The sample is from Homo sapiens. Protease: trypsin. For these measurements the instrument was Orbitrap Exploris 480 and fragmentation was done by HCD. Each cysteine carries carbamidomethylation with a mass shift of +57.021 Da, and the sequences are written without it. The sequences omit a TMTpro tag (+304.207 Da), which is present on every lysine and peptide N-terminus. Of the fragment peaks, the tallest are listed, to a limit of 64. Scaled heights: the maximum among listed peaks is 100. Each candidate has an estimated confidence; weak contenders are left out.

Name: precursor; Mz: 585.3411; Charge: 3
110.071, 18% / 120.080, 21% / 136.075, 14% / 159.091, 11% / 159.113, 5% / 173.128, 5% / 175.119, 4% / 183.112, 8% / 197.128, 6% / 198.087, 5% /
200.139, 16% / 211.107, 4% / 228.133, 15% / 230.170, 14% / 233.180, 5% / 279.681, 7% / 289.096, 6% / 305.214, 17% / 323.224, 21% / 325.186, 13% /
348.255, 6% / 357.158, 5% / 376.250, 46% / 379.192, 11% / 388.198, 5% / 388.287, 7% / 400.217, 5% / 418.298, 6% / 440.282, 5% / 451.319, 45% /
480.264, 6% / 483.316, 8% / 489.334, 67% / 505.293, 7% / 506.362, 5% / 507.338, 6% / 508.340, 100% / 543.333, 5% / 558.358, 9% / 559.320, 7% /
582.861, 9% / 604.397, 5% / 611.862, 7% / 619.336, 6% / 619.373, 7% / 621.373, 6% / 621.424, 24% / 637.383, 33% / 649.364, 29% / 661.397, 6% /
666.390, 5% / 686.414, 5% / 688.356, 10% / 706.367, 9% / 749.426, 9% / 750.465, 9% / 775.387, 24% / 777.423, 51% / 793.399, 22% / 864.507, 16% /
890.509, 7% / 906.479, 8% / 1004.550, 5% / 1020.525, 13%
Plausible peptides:
  AICQINLEGK, 0.99
Modified residues: only the fixed ones
Matched intensity: 55%
Source protein: PDZ and LIM domain protein 7 (PDLIM7, Q9NR12)
Cleavage: one end was not made by the enzyme
Marked peaks: 200.14 (int(IN-CO)) | 228.13 (int(IN)) | 289.10 (int(CQ)) | 305.21 (tag ion) | 348.26 (a(1)) | 376.25 (b(1)) | 451.32 (y(1)) | 489.33 (b(2)) | 508.34 (y(2)) | 619.37 (y(3)-H2O) | 621.37 (a(3)) | 637.38 (y(3)) | 649.36 (b(3)) | 749.43 (a(4)) | 750.47 (y(4)) | 777.42 (b(4)) | 864.51 (y(5)) | 890.51 (b(5)) | 1004.55 (b(6))